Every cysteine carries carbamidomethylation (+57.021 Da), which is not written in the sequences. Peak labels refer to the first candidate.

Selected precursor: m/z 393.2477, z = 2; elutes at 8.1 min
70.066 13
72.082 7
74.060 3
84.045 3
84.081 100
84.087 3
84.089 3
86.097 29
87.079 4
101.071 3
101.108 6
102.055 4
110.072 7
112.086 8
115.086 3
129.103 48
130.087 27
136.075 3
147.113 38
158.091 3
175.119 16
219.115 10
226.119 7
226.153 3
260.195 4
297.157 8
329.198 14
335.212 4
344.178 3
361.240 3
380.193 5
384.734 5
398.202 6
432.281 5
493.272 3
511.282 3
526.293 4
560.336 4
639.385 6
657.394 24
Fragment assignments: y(1) (147.113), y(2) (260.195), y(3) (361.240), y(4) (432.281), y(5) (560.336), y(6) (657.394), y(6)^2+ (329.198), b(2) (226.153), b(5) (526.293), b(6) (639.385), y(1)-H2O (129.103), y(1)-NH3 (130.087), a(1) (101.108), parent-NH3^2+ (384.734), int. PQ (226.119), int. PQAT (398.202), int. PQATL (511.282), immonium P (70.066), immonium T (74.060), immonium Q-NH3 (84.045), immonium K-NH3 (84.081), immonium L/I (86.097), immonium Q (101.071)
Peptide: KPQATLK (prob. 99%)
Elemental formula: C35H64N10O10
Precursor mass error: +0.2 ppm
Explained intensity: 79%
Bond coverage: 6 of 6
Protein: Putative ATP synthase subunit epsilon, mitochondrial (R05D3.6, P34539)
Protein positions: 34-40
Residues the ladder does not order: none

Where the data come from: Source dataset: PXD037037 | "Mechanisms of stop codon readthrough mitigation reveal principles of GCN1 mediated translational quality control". The study covers Caenorhabditis elegans and Homo sapiens. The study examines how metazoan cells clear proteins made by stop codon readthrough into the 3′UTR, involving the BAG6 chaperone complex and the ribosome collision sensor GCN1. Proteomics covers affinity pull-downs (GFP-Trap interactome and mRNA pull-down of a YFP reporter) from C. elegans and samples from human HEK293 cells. Protease: trypsin. Instrument: Q Exactive HF, HCD.